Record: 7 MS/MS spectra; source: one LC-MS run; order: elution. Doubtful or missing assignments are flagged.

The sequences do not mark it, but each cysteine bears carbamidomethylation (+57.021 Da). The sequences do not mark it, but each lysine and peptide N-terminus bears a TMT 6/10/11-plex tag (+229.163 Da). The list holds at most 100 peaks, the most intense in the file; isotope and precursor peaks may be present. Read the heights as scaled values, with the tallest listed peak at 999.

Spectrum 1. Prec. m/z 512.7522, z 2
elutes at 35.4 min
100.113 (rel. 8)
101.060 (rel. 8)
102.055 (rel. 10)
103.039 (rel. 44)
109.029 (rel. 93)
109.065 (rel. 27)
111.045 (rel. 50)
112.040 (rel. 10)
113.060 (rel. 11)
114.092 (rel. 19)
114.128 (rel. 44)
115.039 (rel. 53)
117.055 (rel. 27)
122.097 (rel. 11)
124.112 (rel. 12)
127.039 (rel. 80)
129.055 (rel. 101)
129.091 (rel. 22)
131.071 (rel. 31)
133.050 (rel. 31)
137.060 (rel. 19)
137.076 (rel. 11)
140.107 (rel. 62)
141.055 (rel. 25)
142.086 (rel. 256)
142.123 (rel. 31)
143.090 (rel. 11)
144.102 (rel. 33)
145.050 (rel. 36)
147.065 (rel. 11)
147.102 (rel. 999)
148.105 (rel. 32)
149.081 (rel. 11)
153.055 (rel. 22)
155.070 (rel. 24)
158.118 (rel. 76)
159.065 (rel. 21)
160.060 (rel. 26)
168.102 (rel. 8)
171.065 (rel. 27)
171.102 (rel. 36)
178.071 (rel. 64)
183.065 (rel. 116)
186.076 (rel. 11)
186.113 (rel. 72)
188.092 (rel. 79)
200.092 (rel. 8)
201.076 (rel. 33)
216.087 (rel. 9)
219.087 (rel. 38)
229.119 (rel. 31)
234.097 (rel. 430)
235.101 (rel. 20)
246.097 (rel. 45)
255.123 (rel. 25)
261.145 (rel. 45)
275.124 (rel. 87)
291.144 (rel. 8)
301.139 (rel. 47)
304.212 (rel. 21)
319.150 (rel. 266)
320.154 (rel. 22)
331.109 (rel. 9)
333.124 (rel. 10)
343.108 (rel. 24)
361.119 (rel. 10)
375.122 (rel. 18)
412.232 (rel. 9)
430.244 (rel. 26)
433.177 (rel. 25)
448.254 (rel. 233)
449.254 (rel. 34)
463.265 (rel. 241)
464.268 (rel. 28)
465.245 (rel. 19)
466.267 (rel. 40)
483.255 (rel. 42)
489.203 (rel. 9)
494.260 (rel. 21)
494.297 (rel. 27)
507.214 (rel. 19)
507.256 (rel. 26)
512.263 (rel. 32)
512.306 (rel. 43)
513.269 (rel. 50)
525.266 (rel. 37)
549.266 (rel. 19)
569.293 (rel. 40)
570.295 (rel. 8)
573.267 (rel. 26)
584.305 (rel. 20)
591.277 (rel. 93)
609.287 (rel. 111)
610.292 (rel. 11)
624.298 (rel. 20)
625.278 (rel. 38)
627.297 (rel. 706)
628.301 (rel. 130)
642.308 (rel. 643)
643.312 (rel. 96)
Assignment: unknown

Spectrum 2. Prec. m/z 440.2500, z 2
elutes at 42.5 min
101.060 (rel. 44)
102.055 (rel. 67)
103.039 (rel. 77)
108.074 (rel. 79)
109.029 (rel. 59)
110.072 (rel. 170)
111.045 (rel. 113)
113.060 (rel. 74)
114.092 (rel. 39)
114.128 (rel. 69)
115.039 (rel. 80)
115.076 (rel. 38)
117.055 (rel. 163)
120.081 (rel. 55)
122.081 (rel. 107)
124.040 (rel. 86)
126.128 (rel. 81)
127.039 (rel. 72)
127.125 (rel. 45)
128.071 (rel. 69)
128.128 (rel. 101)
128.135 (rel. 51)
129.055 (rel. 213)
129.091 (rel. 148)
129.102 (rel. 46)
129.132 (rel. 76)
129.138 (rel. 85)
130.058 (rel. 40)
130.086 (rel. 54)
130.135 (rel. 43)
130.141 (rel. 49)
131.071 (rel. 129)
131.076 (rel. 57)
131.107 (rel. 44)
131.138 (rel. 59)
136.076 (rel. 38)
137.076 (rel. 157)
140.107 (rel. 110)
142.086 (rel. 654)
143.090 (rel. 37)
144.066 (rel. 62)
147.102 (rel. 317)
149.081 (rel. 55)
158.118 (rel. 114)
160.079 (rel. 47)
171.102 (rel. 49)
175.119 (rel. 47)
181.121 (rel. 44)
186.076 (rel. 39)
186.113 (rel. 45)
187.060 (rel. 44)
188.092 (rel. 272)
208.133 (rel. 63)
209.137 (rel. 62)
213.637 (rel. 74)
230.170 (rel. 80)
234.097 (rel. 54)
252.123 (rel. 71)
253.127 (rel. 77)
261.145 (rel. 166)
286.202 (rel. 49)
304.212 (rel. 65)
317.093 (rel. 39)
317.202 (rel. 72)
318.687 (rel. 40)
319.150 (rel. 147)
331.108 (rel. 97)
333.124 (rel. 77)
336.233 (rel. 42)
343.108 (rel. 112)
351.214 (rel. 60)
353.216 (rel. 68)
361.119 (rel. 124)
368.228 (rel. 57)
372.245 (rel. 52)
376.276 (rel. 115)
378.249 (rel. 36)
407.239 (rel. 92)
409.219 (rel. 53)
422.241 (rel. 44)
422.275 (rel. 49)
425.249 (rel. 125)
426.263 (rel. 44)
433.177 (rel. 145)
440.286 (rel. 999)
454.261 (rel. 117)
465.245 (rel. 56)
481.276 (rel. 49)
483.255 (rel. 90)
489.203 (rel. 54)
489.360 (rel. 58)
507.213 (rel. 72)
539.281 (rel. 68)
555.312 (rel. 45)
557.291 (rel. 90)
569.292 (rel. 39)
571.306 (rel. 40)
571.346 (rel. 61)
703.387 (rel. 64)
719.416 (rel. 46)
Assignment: no reliable match

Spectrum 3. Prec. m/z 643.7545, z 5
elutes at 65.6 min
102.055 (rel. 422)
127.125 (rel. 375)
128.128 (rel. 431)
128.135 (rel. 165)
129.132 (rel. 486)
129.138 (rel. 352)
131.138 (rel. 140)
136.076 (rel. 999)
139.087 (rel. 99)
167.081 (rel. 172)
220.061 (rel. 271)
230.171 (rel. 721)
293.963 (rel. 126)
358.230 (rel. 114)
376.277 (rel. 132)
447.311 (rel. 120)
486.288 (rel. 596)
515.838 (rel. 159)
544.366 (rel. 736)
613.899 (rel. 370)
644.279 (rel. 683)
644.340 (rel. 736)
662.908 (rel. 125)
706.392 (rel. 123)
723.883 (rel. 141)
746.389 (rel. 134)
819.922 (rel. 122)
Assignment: QQPYQM[Oxidation]RPSLYALS[Phospho]PVKEPAK
Conf.: likely
Also possible: QQPYQM[Oxidation]RPS[Phospho]LYALSPVKEPAK - long shot; QQPYQM[Oxidation]RPSLY[Phospho]ALSPVKEPAK - long shot; QQPY[Phospho]QM[Oxidation]RPSLYALSPVKEPAK - long shot
The fragments leave the site open.
Interpreted peaks, assuming the first: Y immonium 136.08 | y3 544.37 | whole tag 230.17 | b2 486.29 | tag reporter 129.13 | tag reporter 128.13 | E immonium 102.06 | tag reporter 127.13 | y7^2+ 613.90 | tag reporter 129.14 | tag reporter 128.14 | y5^2+ 515.84 | tag reporter 131.14 | y1 376.28 | y2 447.31 | b1 358.23

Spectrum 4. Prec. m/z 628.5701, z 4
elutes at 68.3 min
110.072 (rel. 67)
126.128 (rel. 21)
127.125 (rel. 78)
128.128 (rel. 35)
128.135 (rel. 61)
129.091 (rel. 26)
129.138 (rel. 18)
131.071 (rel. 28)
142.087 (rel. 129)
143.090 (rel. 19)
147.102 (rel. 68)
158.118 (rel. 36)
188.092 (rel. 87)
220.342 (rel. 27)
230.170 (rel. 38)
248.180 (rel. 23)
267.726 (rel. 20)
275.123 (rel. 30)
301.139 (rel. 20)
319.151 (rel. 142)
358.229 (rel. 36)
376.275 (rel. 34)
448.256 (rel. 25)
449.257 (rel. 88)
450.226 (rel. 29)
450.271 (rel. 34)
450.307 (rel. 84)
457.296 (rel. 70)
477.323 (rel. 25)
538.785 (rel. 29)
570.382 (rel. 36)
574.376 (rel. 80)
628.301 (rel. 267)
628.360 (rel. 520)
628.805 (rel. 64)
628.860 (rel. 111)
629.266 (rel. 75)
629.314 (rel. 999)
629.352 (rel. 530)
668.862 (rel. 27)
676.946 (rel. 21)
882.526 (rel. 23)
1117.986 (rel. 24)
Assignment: QVLPSGASHFT[Phospho]PPQT[Phospho]PTK
Conf.: toss-up
Also possible: QVLPS[Phospho]GASHFTPPQT[Phospho]PTK - long shot; QVLPSGAS[Phospho]HFTPPQT[Phospho]PTK - long shot
The fragments leave the site open.
Interpreted peaks, assuming the first: y3 574.38 | tag reporter 127.13 | b2 457.30 | H immonium 110.07 | tag reporter 128.14 | whole tag 230.17 | b1 358.23 | b3 570.38 | tag reporter 128.13 | y1 376.28 | b11-98^2+ 668.86 | y2 477.32 | b7 882.53 | tag reporter 126.13 | tag reporter 129.14

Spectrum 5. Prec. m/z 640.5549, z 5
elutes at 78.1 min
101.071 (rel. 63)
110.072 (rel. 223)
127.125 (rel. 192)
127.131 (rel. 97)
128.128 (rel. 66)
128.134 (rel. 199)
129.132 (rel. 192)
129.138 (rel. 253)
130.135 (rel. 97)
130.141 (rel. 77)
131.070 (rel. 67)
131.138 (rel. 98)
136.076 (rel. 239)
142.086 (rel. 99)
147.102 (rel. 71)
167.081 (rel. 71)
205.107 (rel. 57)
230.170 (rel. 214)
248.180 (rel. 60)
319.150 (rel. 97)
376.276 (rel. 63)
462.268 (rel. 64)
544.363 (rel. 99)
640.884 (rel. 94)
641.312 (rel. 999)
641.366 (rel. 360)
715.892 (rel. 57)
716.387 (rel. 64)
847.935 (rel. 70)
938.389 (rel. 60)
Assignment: unassigned

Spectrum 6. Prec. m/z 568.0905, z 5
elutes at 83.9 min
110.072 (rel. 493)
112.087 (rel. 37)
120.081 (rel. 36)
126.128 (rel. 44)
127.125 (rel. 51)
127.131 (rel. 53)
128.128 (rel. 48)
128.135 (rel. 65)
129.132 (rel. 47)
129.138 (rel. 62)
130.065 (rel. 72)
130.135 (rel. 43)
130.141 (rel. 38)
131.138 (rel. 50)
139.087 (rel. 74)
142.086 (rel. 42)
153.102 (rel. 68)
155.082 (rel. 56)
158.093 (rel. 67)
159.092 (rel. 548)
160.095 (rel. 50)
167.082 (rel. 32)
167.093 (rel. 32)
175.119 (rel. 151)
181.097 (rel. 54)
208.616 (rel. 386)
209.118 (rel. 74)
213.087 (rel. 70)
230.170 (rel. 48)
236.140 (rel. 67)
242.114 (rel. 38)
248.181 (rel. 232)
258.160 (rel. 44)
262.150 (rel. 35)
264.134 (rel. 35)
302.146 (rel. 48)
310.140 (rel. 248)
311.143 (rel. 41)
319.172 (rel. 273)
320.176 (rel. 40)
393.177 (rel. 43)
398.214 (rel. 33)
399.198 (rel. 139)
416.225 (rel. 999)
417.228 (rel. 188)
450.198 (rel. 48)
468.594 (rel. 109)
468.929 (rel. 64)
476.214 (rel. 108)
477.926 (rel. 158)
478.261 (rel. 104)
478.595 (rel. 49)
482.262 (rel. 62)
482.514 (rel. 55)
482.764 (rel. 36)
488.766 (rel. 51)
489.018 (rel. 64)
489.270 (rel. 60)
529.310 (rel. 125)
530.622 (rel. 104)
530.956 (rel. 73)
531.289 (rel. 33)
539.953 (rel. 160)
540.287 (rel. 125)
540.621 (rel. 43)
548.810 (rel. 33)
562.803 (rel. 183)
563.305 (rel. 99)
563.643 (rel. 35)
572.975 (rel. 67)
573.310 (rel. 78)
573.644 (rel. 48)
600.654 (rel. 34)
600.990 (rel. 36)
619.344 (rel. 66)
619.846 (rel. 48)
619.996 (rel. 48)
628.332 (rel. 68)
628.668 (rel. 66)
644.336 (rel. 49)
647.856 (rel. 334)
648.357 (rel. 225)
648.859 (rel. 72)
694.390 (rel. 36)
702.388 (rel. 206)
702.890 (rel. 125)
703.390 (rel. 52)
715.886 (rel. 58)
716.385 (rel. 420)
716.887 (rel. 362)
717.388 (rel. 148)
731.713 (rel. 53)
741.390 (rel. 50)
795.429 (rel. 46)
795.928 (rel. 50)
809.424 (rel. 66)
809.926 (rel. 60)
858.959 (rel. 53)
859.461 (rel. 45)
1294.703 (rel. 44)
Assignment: HSTRPRVGT[Phospho]ASRTTGAAAWFPGSR
Conf.: toss-up
Also possible: none
Interpreted peaks: y4 416.23 | W immonium 159.09 | H immonium 110.07 | y4^2+ 208.62 | y3 319.17 | y4 13C 417.23 | y1 175.12 | y4-17 399.20 | y4^2+ 13C 209.12 | y1-17 158.09 | tag reporter 128.14 | tag reporter 129.14 | int(PG) 155.08 | tag reporter 127.13 | tag reporter 127.13 | W immonium 13C 160.10 | tag reporter 131.14 | y3-17 302.15 | whole tag 230.17 | tag reporter 128.13 | tag reporter 129.13 | tag reporter 126.13 | tag reporter 130.14 | y3 13C 320.18 | tag reporter 130.14 | int(PGS) 242.11 | R-17 immonium 112.09 | b4-17 694.39 | F immonium 120.08 | y2 262.15 | y4-18 398.21

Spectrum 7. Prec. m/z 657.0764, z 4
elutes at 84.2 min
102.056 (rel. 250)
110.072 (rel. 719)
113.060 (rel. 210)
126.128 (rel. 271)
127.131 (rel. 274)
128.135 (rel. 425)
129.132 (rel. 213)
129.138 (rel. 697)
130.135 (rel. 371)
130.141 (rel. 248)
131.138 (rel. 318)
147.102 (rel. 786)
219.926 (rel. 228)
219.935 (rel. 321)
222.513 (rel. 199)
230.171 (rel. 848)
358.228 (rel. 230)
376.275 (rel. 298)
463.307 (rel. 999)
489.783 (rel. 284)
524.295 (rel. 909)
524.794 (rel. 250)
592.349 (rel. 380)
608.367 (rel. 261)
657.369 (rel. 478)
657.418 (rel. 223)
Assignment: QLHIEGAS[Phospho]LELSDDDTESK
Conf.: toss-up
Also possible: QLHIEGASLELS[Phospho]DDDTESK - long shot; QLHIEGASLELSDDDT[Phospho]ESK - long shot
The fragments leave the site open.
Interpreted peaks, assuming the first: y2 463.31 | b8-98^2+ 524.30 | whole tag 230.17 | H immonium 110.07 | tag reporter 129.14 | tag reporter 128.14 | y3 592.35 | tag reporter 130.14 | tag reporter 131.14 | y1 376.28 | b7^2+ 489.78 | tag reporter 127.13 | tag reporter 126.13 | b3 608.37 | b8-98^2+ 13C 524.79 | E immonium 102.06 | tag reporter 130.14 | b1 358.23 | tag reporter 129.13

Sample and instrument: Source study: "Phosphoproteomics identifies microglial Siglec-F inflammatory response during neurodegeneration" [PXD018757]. The sample was obtained from Mus musculus. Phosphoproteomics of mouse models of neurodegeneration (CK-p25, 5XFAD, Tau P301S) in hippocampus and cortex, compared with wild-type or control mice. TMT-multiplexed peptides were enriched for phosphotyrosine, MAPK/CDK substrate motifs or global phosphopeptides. The peptides come from proteins digested with trypsin. The fragmentation method was HCD.